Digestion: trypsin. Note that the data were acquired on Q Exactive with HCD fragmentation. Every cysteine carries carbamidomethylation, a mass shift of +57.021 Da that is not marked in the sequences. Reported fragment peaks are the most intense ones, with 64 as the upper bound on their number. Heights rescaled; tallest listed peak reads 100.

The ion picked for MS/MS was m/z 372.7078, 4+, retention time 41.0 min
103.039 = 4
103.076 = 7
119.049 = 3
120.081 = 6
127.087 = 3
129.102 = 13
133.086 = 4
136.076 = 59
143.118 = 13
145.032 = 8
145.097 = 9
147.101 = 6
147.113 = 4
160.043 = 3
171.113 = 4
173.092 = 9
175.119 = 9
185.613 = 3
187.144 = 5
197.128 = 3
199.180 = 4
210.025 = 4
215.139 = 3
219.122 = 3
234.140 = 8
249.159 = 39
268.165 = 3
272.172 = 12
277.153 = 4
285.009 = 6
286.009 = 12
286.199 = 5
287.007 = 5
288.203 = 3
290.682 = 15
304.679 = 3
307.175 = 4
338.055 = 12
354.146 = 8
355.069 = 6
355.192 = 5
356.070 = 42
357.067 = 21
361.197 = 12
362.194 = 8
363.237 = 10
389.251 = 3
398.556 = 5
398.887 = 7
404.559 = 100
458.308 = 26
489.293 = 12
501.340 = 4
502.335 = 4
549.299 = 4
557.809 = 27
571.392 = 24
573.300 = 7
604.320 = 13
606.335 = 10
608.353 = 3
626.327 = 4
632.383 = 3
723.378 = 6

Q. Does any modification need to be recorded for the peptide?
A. No, none to report.

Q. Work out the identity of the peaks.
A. y1 +R (175.119), y2 +W (361.197), y3 +K (489.293), y4 +D (604.320), y9^2 (557.809), y10^2 +P (606.335), y10^3 (404.559), b2 +YI (277.153), y9-NH3^2 (549.299), a2 (249.159), GPL internal (268.165), PSRGPL internal (608.353), Imm-Y (136.076)

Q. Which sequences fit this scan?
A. YIPSRGPLDKWR
ID confidence: confident
Close rivals: none